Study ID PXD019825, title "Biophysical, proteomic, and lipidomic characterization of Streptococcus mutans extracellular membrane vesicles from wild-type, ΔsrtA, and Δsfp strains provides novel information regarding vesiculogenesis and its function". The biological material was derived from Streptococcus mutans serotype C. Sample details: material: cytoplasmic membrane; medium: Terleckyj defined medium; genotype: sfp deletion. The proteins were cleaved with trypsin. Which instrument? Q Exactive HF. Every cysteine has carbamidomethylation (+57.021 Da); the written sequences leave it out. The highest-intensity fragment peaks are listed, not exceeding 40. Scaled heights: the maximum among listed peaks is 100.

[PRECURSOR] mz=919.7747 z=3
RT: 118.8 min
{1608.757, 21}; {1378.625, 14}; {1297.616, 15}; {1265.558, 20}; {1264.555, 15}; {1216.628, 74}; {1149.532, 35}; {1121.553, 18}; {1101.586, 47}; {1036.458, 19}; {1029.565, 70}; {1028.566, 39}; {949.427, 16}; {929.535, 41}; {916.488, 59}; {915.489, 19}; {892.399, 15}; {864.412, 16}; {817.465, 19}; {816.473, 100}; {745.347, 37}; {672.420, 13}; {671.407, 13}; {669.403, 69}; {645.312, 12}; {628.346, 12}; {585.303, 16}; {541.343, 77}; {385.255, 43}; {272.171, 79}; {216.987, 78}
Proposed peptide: IREWCFGSLDGGYDGDLFQGVLPR, high, 99%
Molecular formula: C124H181N33O37S; Monoisotopic mass: 2756.3017 Da; Explained intensity: 65%; Bond coverage: 15 of 23; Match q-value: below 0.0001
Explained peaks: 816.473 is y7, 272.171 is y2, 541.343 is y5, 1216.628 is y11, 669.403 is y6, 1101.586 is y10, 385.255 is y3, 745.347 is b5, 1149.532 is b9, 1608.757 is y15, 1265.558 is b10 iso1, 1036.458 is b8, 1121.553 is a9, 585.303 is b4, 949.427 is b7, 864.412 is a6, 1264.555 is b10, 892.399 is b6, 1378.625 is b12